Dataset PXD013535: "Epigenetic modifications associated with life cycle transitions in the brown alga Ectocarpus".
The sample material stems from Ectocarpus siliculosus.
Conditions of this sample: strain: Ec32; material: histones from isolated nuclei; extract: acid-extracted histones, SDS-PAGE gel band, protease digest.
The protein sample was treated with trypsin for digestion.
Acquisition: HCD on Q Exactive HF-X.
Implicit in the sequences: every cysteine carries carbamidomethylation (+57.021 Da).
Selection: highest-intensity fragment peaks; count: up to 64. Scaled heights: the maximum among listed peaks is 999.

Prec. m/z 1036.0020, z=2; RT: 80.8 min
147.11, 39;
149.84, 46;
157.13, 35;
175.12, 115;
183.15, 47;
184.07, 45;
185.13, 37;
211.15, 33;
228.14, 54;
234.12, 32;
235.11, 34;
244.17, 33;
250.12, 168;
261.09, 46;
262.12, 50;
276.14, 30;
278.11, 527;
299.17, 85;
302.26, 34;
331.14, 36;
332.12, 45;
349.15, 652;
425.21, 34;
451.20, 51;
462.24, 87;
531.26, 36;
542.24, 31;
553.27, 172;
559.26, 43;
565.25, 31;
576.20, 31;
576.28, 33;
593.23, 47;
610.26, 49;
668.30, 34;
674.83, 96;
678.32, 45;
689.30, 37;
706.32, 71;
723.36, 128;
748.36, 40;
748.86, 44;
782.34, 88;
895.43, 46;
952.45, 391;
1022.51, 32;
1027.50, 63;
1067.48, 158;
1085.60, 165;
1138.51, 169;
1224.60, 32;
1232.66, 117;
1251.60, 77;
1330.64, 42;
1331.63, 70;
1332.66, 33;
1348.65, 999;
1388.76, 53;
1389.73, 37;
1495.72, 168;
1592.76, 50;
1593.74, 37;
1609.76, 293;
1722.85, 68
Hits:
1. NYAINFPLADGINDQSYR	secure, 99%
Mods: none
Mass error: +4.2 ppm
Cleavages seen: 15 of 17
Species: Ectocarpus siliculosus
Measured neutral mass: 2069.989 Da
Residues the ladder does not order: N1-Y2, S16-Y17
Interpreted peaks:
| m/z | ion |
|---|---|
| 1348.65 | y12 |
| 349.15 | b3 |
| 278.11 | b2 |
| 952.45 | y8 |
| 1609.76 | y14 |
| 553.27 | y4 |
| 1138.51 | y10 |
| 250.12 | a2 |
| 1495.72 | y13 |
| 1067.48 | y9 |
| 175.12 | y1 |
| 674.83 | y12^2 |
| 782.34 | y6 |
| 462.24 | b4 |
| 299.17 | int. AIN |
| 1251.60 | y11 |
| 706.32 | b6-17 |
| 1331.63 | y12-17 |
| 1722.85 | y15 |
| 228.14 | int. IN |
| 262.12 | int. NF |
| 183.15 | int. PL-28 |
| 261.09 | b2-17 |
| 895.43 | y7 |
| 332.12 | b3-17 |
| 559.26 | b5-17 |
| 1330.64 | y12-18 |
| 748.36 | y13^2 |
| 185.13 | int. AI |
| 331.14 | b3-18 |
| 157.13 | int. AI-28 |
| 235.11 | int. YA |
| 668.30 | y5 |
| 425.21 | y3 |
| 211.15 | int. PL |
| 234.12 | int. NF-28 |